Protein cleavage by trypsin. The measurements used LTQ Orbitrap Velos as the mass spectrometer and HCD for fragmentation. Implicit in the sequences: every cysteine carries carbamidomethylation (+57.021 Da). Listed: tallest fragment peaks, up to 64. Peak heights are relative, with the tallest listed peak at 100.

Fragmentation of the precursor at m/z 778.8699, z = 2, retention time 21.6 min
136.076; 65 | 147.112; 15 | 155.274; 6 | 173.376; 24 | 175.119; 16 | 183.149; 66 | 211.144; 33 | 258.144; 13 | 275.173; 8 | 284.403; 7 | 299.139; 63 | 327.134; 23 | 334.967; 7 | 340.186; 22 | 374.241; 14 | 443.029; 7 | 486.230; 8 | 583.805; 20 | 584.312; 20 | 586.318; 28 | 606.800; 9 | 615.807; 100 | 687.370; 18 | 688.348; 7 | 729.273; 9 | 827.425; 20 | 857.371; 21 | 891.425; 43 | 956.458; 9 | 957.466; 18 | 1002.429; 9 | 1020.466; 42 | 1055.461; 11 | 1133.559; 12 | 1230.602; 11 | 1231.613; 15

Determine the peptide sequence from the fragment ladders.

The neutral mass is 1555.725 Da for the 2+ precursor at m/z 778.8699.

y-ion ladder, read starting at the C-terminus, from H2O plus a proton (19.018):
y1 147.112: +128.094 = K
y2 275.173: +128.061 = Q
y3 374.241: +99.068 = V
y5 586.318: +212.077 = possibly D + P
y6 687.370: +101.052 = T
y8 891.425: +204.055 = possibly G + M(+15.99)
y9 1020.466: +129.041 = E
y10 1133.559: +113.093 = L/I
y11 1230.602: +97.043 = P
Going from the last y ion to the whole peptide (MH+): 326.13 = perhaps Y + Y

Reading, N- to C-terminus: <gap 326.13>PLE<gap 204.055>T<gap 212.077>VQK (unresolved stretches are given as masses). Mass does not tell L from I, so L stands for either.

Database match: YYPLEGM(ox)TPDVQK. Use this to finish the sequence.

326.13: YY, 326.127 by calculation
204.055: GM(ox), 204.057 by calculation
212.077: PD, 212.080 by calculation
The whole peptide comes to 1555.723 Da, against 1555.725 measured.

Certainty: 0.99
Annotation: 147.11 y1; 275.17 y2; 374.24 y3; 586.32 y5; 687.37 y6; 891.43 y8; 1020.47 y9; 1133.56 y10; 1230.60 y11; 615.81 y11(2+); 327.13 b2; 258.14 y2-17; 827.43 y8-64; 583.81 y11-64(2+); 606.80 y11-18(2+); 299.14 a2; 183.15 internal PL-28; 211.14 internal PL; 340.19 internal PLE; 136.08 immonium Y; 584.31 y11-64(2+) iso1; 1231.61 y11 iso1